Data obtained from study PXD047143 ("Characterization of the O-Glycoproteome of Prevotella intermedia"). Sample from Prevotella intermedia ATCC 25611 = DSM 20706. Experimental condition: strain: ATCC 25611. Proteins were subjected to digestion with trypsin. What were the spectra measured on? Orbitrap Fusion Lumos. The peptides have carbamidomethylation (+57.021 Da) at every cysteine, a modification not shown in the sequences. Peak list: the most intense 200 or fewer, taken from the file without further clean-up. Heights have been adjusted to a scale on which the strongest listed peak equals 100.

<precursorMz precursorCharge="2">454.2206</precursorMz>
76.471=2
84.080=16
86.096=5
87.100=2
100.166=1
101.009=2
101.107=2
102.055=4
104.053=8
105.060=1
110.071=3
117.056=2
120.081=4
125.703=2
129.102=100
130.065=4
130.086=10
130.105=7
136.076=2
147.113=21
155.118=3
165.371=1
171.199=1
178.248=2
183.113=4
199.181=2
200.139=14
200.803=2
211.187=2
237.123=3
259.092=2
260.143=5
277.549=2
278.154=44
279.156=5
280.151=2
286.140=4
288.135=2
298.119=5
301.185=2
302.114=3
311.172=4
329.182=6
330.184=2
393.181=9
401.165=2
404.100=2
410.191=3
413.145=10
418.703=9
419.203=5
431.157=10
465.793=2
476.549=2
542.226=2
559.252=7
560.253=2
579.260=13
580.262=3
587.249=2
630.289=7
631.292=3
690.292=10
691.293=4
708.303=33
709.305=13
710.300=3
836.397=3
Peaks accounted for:
  147.113 y1 +K
  278.154 y2 +M
  393.181 y3 +D
  579.260 y4 +W
  708.303 y5 +E
  836.397 y6 +K
  418.703 y6++
  200.139 b2 +AK
  329.182 b3 +E
  630.289 b5 +WD
  129.102 y1-H2O
  130.086 y1-NH3
  260.143 y2-H2O
  690.292 y5-H2O
  410.191 y6-NH3++
  183.113 b2-NH3
  311.172 b3-H2O
  301.185 a3
  302.114 int WD
  413.145 int EWD-H2O
  431.157 int EWD
  559.252 int KEWD
  84.080 imm. K-NH3
  101.107 imm. K
  102.055 imm. E
  104.053 imm. M
  130.105 y1-H2O isotope
  279.156 y2 isotope
  330.184 b3 isotope
  419.203 y6++ isotope
  560.253 int KEWD isotope
  580.262 y4 isotope
  631.292 b5 isotope
  691.293 y5-H2O isotope
  709.305 y5 isotope
Peptide call: AKEWDMK (0.99)
Elemental formula: C40H62N10O12S | Calculated monoisotopic mass: 906.4269 Da | Precursor mass error: -0.3 ppm | Share of listed intensity explained: 84% | Bonds covered: 6 of 6 | Measured neutral mass: 906.427 Da | Order taken from the database: none